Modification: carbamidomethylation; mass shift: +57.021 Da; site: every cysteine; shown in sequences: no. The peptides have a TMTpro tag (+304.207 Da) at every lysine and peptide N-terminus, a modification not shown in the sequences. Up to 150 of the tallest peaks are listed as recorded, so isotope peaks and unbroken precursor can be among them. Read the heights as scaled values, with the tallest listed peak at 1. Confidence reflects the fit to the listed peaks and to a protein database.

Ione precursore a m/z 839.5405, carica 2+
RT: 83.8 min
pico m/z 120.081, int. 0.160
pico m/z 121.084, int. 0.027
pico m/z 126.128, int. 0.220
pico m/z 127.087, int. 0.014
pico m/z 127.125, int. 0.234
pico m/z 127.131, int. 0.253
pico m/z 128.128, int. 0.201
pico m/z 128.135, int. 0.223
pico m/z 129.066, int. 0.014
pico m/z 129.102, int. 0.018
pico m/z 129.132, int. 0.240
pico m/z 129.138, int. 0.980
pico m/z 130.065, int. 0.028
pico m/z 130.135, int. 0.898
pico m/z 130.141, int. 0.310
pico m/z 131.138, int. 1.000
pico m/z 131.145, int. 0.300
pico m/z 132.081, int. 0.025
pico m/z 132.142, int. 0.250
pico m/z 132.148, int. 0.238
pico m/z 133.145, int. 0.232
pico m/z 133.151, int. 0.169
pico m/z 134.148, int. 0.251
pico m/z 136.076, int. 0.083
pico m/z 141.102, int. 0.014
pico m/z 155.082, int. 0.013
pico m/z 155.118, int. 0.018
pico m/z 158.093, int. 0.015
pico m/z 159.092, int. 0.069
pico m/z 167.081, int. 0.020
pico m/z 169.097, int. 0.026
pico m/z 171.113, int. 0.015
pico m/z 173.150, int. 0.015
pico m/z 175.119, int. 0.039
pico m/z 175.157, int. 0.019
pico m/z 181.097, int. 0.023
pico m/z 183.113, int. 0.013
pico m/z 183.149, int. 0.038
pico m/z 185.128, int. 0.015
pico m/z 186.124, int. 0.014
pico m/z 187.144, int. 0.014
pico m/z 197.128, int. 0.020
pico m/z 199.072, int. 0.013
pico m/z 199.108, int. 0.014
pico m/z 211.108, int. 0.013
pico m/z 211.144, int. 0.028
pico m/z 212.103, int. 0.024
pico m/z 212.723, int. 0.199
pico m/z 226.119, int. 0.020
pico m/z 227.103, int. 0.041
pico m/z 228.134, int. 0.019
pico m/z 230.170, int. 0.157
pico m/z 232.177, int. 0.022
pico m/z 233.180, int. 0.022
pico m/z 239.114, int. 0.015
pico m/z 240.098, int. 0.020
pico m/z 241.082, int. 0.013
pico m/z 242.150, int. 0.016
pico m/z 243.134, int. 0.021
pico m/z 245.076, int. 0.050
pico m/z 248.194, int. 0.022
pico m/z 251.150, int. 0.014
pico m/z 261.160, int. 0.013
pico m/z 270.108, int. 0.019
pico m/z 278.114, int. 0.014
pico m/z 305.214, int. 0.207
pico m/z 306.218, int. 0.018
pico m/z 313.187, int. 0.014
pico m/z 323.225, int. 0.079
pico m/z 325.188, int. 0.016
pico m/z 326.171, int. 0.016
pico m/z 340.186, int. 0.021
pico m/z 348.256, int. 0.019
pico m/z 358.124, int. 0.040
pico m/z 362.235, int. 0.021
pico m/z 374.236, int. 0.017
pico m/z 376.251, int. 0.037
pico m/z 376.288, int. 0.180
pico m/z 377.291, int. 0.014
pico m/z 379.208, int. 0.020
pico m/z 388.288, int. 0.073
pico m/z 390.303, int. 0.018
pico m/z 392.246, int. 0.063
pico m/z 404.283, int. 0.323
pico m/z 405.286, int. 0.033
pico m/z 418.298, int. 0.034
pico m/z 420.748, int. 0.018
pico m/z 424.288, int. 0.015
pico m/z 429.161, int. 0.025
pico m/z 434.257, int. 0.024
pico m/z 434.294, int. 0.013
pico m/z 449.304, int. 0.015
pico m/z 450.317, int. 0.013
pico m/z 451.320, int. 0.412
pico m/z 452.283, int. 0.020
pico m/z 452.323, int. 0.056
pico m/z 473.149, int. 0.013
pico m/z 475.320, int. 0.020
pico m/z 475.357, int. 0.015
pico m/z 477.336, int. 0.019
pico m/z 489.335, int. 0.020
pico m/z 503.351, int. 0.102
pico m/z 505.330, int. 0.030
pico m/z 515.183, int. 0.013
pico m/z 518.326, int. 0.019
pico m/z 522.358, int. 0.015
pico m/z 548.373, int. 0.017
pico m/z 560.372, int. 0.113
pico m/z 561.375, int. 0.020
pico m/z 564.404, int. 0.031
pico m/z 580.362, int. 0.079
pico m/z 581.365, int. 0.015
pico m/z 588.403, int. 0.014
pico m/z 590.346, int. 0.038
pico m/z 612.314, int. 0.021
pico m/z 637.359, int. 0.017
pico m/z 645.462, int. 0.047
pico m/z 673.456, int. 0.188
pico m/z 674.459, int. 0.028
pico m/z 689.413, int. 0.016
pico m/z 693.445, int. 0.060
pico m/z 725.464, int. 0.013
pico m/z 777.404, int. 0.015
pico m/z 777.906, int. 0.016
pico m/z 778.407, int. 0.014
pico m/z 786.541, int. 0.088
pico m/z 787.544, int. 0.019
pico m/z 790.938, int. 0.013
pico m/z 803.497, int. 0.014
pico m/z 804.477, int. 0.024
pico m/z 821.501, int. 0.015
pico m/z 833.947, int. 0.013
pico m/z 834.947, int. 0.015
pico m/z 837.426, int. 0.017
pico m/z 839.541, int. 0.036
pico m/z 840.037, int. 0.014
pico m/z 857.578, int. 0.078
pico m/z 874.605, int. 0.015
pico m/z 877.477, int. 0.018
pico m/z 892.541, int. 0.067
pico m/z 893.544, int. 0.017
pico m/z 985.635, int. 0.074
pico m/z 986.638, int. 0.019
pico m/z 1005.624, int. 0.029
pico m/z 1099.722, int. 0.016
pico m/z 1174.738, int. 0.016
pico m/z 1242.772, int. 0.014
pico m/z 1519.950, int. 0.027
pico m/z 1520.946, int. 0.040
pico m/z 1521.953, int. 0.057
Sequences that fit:
1. VVGLLAQLEK [0.99]
PTMs: only the fixed ones
Chemical formula: C65[13C]14H138N14[15N]4O20
Theoretical neutral mass: 1677.0686 Da
Explained intensity: 76%
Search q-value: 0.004
From protein: Cytosolic carboxypeptidase 1 (Agtpbp1, A6KAI4)
Location: 18-27
Species: Rattus norvegicus
Marked peaks: 131.14 reporter ion | 129.14 reporter ion | 130.14 reporter ion | 451.32 y1 | 404.28 b1 | 130.14 reporter ion | 131.15 reporter ion | 127.13 reporter ion | 134.15 reporter ion | 132.14 reporter ion | 129.13 reporter ion | 132.15 reporter ion | 127.13 reporter ion | 133.15 reporter ion | 128.14 reporter ion | 126.13 reporter ion | 305.21 intact tag | 128.13 reporter ion | 673.46 b4 | 376.29 a1 | 133.15 reporter ion | 560.37 b3 | 503.35 b2 | 786.54 b5 | 580.36 y2 | 857.58 b6 | 985.64 b7 | 892.54 y5 | 693.45 y3 | 452.32 y1 isotope | 645.46 a4 | 839.54 precursor^2+ | 405.29 b1 isotope | 1005.62 y6 | 674.46 b4 isotope | 804.48 y4-17 | 243.13 int(LE) | 561.38 b3 isotope | 787.54 b5 isotope | 986.64 b7 isotope | 306.22 intact tag isotope | 893.54 y5 isotope | 242.15 int(QL) | 821.50 y4 | 581.37 y2 isotope | 171.11 int(GL) | 475.36 a2 | 185.13 int(LA) | 840.04 precursor^2+ isotope | 803.50 y4-18 | 313.19 int(LAQ) | 377.29 a1 isotope | 434.29 y1-17

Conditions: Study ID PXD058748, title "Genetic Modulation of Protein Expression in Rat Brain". Origin (species): Rattus norvegicus. Conditions of this sample: material: whole brain. Cleavage enzyme: trypsin. Instrument: Orbitrap Fusion; fragmentation: HCD.